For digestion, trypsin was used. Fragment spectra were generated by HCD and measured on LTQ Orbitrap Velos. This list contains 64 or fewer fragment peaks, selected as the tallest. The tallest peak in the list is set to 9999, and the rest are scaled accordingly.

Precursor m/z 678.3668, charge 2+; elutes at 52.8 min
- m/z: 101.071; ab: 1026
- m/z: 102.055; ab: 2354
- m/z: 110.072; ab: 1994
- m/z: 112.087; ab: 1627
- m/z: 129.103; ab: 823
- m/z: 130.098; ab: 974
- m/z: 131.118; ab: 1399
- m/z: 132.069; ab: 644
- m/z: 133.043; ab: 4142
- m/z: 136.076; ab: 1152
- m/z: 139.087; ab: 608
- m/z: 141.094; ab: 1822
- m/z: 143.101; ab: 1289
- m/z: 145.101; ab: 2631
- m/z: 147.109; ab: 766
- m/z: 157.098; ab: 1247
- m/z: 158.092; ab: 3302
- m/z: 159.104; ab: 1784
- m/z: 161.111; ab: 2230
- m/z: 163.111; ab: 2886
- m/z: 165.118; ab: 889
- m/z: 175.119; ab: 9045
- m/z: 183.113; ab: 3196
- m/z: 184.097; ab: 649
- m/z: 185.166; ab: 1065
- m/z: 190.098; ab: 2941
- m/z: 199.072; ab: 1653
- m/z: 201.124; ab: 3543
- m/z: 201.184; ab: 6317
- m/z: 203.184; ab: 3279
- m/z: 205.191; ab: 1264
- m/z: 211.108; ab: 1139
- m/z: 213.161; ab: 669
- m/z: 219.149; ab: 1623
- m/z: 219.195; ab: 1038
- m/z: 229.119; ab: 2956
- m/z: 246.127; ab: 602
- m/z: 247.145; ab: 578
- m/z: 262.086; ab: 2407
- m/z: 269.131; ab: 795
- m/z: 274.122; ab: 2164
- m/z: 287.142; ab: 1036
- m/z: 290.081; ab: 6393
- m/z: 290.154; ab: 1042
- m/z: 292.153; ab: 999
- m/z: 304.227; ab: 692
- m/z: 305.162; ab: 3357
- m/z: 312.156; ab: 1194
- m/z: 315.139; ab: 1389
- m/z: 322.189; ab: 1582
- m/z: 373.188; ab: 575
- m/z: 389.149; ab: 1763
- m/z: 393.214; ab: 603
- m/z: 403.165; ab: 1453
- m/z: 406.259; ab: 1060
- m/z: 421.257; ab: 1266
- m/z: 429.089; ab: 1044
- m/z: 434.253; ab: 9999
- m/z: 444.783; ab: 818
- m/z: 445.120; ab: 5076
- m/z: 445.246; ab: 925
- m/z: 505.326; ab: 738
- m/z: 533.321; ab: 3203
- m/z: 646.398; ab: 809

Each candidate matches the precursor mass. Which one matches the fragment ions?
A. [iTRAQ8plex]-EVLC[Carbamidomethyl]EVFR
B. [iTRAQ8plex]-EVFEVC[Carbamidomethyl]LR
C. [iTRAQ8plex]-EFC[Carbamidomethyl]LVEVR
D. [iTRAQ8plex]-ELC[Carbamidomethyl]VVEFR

A ([iTRAQ8plex]-EVLC[Carbamidomethyl]EVFR). How many b and y ions does each candidate match? 6 for A, 3 for B, 2 for C and 3 for D.

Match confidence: 99%
Annotated peaks: {"175.12": "y1", "322.19": "y2", "421.26": "y3", "434.25": "b1", "533.32": "b2", "646.40": "b3", "158.09": "y1-NH3", "305.16": "y2-NH3", "406.26": "a1", "505.33": "a2", "373.19": "internal VLC[Carbamidomethyl]", "389.15": "internal C[Carbamidomethyl]EV", "403.17": "internal LC[Carbamidomethyl]E", "102.06": "immonium E", "112.09": "immonium R-NH3", "133.04": "immonium C(cam)"}